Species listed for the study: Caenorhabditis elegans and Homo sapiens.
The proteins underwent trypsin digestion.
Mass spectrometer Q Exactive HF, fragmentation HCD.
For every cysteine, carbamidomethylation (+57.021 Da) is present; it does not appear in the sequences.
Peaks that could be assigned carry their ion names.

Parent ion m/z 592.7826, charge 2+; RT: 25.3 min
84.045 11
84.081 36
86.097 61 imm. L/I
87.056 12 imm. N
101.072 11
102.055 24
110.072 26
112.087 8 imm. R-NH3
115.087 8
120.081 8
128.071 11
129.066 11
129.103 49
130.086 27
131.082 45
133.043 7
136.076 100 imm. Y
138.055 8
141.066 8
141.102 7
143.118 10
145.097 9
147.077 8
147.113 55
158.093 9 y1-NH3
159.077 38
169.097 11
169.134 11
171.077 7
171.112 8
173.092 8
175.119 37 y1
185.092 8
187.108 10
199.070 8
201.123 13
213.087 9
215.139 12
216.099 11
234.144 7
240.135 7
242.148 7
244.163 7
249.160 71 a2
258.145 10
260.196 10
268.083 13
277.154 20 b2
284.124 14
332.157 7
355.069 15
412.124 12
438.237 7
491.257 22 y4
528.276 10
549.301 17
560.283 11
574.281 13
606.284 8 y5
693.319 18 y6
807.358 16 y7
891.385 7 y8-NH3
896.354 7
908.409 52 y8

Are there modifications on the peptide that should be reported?
No reportable modification.

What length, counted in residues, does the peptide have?
10 amino acid residues.

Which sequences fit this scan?
  YLTNSDTTNR (high, 99%)

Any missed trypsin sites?
Zero.